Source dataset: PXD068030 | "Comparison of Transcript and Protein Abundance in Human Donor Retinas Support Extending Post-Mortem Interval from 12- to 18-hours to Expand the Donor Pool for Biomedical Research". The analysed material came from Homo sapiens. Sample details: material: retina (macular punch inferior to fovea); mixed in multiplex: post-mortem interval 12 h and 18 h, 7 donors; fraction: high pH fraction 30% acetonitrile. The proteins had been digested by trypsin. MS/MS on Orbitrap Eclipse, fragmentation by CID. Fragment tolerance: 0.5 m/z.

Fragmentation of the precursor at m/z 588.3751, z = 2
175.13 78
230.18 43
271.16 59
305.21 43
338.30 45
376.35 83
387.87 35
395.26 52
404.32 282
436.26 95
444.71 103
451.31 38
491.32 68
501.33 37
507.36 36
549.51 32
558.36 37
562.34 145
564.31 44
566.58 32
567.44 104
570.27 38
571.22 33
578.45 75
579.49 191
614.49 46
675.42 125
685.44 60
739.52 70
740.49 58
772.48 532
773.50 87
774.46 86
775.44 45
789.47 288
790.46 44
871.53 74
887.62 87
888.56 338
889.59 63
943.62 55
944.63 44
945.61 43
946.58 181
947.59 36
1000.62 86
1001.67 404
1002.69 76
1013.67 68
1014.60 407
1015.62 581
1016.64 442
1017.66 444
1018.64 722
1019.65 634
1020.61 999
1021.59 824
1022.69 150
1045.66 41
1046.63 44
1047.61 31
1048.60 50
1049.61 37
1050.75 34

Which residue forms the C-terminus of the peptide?
R = arginine.

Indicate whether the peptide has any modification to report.
Affirmative: a TMTpro tag on the N-terminus.

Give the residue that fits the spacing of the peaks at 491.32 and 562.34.
The step is 71.02; alanine (A) has residue mass 71.04 and matches it.

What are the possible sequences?
[TMTpro]-VSALNVLR, 99%

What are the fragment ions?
[(175.13, "y1"), (271.16, "y2-NH3"), (376.35, "a1"), (404.32, "b1"), (491.32, "b2"), (501.33, "y4"), (562.34, "b3"), (579.49, "precursor-H2O^2"), (614.49, "y5"), (675.42, "b4"), (685.44, "y6"), (772.48, "y7"), (773.50, "y7+i"), (789.47, "b5"), (790.46, "b5+i"), (871.53, "b6-NH3"), (888.56, "b6"), (889.59, "b6+i"), (1001.67, "b7"), (1002.69, "b7+i")]

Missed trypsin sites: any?
No site was missed.

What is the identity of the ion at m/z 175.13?
For m/z 175.13, the assignment is y1: the last residue (R), charge 1+.